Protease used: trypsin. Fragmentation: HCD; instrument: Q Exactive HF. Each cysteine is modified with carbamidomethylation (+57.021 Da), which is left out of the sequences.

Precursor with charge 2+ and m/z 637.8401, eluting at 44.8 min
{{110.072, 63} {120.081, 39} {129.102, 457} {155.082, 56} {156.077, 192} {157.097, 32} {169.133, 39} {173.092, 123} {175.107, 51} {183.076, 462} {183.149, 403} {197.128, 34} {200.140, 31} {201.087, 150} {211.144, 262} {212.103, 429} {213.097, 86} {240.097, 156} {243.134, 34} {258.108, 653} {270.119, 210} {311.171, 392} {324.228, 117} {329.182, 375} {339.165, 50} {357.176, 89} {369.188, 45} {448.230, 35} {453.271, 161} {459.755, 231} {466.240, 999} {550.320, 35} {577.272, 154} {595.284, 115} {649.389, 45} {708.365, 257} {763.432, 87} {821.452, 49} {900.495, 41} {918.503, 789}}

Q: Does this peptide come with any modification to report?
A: Negative.

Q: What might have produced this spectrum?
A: EAGVPILEPVGGH (99%)

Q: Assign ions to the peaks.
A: 156.077 (y1) | 213.097 (y2) | 270.119 (y3) | 369.188 (y4) | 466.240 (y5) | 595.284 (y6) | 708.365 (y7) | 821.452 (y8) | 918.503 (y9) | 459.755 (y9(2+)) | 201.087 (b2) | 258.108 (b3) | 357.176 (b4) | 577.272 (y6-H2O) | 900.495 (y9-H2O) | 183.076 (b2-H2O) | 240.097 (b3-H2O) | 339.165 (b4-H2O) | 173.092 (a2) | 329.182 (a4) | 129.102 (int GV-CO) | 157.097 (int GV) | 169.133 (int VP-CO) | 183.149 (int PI-CO) | 197.128 (int VP) | 211.144 (int PI) | 243.134 (int LE) | 311.171 (int PVGG) | 324.228 (int PIL) | 453.271 (int PILE) | 550.320 (int PILEP) | 649.389 (int PILEPV) | 110.072 (immonium H)